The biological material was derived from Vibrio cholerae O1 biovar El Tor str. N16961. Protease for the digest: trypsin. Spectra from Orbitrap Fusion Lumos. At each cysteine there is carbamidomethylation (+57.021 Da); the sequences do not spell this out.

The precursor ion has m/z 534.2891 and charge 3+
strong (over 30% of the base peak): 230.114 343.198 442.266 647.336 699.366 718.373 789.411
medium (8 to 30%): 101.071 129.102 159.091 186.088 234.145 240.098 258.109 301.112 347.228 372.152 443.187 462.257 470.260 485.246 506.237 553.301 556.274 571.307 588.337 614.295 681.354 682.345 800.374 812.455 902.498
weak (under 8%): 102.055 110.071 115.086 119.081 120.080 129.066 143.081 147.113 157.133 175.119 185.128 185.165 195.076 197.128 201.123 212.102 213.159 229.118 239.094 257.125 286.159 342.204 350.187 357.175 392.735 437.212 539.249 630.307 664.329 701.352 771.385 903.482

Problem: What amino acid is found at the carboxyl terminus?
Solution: That is lysine (K).

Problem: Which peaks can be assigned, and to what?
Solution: 147.113 is y1; 234.145 is y2; 347.228 is y3; 462.257 is y4; 647.336 is y6; 718.373 is y7; 789.411 is y8; 902.498 is y9; 230.114 is b2; 343.198 is b3; 442.266 is b4; 571.307 is b5; 699.366 is b6; 812.455 is b7; 129.102 is y1-H2O; 630.307 is y6-NH3; 701.352 is y7-NH3; 212.102 is b2-H2O; 553.301 is b5-H2O; 681.354 is b6-H2O; 682.345 is b6-NH3; 115.086 is internal AA-CO; 143.081 is internal AA; 157.133 is internal IA-CO; 185.128 is internal IA; 185.165 is internal LV-CO; 186.088 is internal AN; 201.123 is internal IS; 213.159 is internal LV; 229.118 is internal VE; 240.098 is internal EQ-H2O; 257.125 is internal AAN; 258.109 is internal EQ; 301.112 is internal NAD; 342.204 is internal LVE; 357.175 is internal VEQ; 372.152 is internal ANAD; 470.260 is internal QLVE; 101.071 is Imm-Q; 102.055 is Imm-E

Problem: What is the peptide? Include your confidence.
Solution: TQLVEQIAANADISK - 99%

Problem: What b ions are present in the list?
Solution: b2, b3, b4, b5, b6 and b7.

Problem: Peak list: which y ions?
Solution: y1, y2, y3, y4, y6, y7, y8 and y9.